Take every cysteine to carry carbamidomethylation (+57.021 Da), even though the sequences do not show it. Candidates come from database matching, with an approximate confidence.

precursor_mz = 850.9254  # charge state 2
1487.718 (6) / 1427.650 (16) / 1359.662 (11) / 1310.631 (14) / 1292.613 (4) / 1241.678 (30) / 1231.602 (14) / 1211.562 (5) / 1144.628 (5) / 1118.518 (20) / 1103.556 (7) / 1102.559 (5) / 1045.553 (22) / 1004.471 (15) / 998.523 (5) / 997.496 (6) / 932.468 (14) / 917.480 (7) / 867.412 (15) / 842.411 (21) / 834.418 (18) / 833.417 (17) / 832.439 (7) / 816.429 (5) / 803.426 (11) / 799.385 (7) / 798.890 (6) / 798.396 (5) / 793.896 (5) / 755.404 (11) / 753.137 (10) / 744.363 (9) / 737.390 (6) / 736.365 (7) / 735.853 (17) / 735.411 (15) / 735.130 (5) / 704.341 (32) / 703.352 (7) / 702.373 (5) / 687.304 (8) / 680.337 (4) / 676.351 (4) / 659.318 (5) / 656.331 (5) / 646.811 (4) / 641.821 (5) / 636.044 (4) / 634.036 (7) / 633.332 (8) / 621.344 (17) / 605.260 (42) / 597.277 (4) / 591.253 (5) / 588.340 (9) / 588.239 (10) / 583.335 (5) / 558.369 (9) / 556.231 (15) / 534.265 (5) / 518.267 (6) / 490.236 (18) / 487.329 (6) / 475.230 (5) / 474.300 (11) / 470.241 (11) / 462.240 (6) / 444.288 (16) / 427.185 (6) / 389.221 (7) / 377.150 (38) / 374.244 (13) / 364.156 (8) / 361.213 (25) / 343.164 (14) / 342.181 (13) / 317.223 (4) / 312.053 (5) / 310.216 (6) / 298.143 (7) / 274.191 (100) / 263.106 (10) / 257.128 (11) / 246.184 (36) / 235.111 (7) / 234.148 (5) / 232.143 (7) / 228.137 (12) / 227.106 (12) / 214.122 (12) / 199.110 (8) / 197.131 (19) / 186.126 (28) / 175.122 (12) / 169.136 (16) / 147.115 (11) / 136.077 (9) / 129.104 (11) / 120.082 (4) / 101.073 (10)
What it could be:
1) NVQQLNHYWEDVR: secure, 99%
Modifications: none
Formula: C75H109N23O23
Calculated mass: 1699.8067 Da
Share of listed intensity explained: 34%
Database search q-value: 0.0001
Measured neutral mass: 1699.836 Da
Ion assignments:
mz,ion
175.122,y1 +R
274.191,y2 +V
389.221,y3 +D
518.267,y4 +E
704.341,y5 +W
867.412,y6 +Y
1004.471,y7 +H
1118.518,y8 +N
1231.602,y9 +L
1359.662,y10 +Q
680.337,y10 2+
1487.718,y11 +Q
744.363,y11 2+
793.896,y12 2+ +V
214.122,b2 +NV
342.181,b3 +Q
470.241,b4 +Q
583.335,b5 +L
997.496,b8 +NHY
1427.650,b11 +WED
735.853,y11-NH3 2+
816.429,b7-H2O
186.126,a2
842.411,precursor-NH3 2+
101.073,Imm-Q
136.077,Imm-Y

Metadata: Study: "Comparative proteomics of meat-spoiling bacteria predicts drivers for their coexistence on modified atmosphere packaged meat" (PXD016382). The sample: material: bacterial cells; medium: meat simulation medium; time: exponential growth phase. The protease here was trypsin. Fragmentation: HCD; instrument: Q Exactive HF-X.